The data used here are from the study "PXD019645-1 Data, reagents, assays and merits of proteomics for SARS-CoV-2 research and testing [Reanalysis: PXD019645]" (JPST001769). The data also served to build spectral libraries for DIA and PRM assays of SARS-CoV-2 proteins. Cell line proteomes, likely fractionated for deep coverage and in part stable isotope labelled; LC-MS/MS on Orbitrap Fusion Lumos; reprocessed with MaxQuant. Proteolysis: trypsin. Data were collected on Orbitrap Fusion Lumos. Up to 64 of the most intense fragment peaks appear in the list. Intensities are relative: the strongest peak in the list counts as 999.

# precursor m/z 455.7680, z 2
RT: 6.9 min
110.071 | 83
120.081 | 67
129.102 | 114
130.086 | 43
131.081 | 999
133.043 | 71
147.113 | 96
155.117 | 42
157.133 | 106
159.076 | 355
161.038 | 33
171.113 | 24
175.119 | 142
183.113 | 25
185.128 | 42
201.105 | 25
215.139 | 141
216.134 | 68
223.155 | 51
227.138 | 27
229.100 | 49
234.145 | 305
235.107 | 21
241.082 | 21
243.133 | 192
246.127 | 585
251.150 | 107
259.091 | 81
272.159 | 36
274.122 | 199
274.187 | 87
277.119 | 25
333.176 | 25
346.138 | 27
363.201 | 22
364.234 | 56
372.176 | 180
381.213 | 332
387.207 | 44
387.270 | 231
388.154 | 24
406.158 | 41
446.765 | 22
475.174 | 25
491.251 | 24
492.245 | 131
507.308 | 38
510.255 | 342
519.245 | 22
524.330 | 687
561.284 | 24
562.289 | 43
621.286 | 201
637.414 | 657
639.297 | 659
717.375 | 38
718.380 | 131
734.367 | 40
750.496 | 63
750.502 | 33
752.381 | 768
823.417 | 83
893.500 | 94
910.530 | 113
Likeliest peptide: C[Carbamidomethyl]LLHIVR (high)
Modifications: carbamidomethylation on C1
Elemental formula: C40H71N13O9S
Calculated monoisotopic mass: 909.5218 Da
Mass error: -0.4 ppm
Matched intensity: 32%
Bonds covered: 6 of 6
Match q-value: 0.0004
Measured neutral mass: 909.521 Da
Annotated peaks: 110.07 -> immonium H, 133.04 -> a1, 175.12 -> y1, 246.13 -> a2, 274.12 -> b2, 274.19 -> y2, 364.23 -> int(LLH), 387.21 -> b3, 387.27 -> y3, 446.77 -> precursor-H2O++, 507.31 -> y4-NH3, 524.33 -> y4, 637.41 -> y5, 750.50 -> y6, 910.53 -> precursor